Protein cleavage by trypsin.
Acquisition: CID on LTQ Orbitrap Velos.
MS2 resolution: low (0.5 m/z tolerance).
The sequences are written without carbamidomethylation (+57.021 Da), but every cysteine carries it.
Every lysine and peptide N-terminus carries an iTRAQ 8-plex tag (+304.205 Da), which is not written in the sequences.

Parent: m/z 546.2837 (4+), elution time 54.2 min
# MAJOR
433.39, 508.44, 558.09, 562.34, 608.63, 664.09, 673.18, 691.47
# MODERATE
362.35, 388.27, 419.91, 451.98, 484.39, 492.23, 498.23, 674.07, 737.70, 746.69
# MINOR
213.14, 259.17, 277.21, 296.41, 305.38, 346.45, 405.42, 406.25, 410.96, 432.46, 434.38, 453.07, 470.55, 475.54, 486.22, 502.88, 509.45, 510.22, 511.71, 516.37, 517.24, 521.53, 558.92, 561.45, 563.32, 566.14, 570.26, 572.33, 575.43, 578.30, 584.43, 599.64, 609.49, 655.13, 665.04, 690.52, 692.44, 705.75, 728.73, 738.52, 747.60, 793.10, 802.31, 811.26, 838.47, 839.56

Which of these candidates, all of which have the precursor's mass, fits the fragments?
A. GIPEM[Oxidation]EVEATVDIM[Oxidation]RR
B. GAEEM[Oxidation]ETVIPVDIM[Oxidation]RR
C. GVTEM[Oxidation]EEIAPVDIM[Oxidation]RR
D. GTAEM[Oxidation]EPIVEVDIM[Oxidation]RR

Answer: B

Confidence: secure
Matched peaks: 296.41 = y4^2, 362.35 = b1, 405.42 = a2, 406.25 = y10^3, 433.39 = b2, 434.38 = b2 M+1, 451.98 = y7^2, 498.23 = y12^3, 508.44 = y8^2, 558.09 = y9^2, 562.34 = b3, 563.32 = b3 M+1, 575.43 = b8-H2O^2, 608.63 = y10^2, 673.18 = y11^2, 691.47 = b4, 692.44 = b4 M+1, 737.70 = y12-H2O^2, 746.69 = y12^2, 811.26 = y13^2, 838.47 = b5, 839.56 = b5 M+1